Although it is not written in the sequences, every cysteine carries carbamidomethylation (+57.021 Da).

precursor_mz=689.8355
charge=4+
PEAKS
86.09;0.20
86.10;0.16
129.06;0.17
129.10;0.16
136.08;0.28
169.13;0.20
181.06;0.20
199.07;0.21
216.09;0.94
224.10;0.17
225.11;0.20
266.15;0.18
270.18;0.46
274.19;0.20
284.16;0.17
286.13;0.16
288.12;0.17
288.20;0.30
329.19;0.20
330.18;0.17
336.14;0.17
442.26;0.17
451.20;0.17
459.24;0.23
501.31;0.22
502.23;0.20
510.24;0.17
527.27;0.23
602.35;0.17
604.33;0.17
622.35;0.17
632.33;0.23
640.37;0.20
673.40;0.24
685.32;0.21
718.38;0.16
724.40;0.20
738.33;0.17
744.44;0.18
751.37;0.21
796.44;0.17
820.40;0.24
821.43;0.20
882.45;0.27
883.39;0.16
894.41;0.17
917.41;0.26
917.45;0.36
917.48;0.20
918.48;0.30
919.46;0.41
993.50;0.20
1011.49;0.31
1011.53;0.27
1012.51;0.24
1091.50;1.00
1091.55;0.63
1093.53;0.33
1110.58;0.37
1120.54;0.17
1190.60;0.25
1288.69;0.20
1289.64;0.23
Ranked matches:
* SQLPTLEQDGGTQNPVSSPGMSQELR (confidence 90%)
Molecular formula: C113H186N34O44S | Calculated mass: 2755.3083 Da | Error: +1.7 ppm | Explained intensity: 23% | Protein: Transcriptional coactivator YAP1 (YAP1, P46937) | Residues: 350-375 | Precursor neutral mass: 2755.313 Da | Order not fixed by the main ion series: S1-L6, E7-D9, G10-P15, G20-M21, S22-E24, L25-R26
Fragment matches: 199.07 -> b2-17, 288.20 -> y2, 459.24 -> y8(2+), 622.35 -> b6-18, 632.33 -> y5, 640.37 -> b6, 685.32 -> p-18(4+), 820.40 -> y7, 917.45 -> y8, 1012.51 -> b9, 1091.50 -> y10, 1190.60 -> y11

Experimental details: The analysed material came from Homo sapiens. Tryptic peptides from 4 µg cell lysate, injected onto 2 m monolithic silica C18 capillary column (100 µm i.d.), 8 h gradient at 500 nL/min, TripleTOF 5600. The sample: material: induced pluripotent stem cells; strain: 32R1-P32. Cleaved with trypsin. The spectra were recorded on TripleTOF 5600.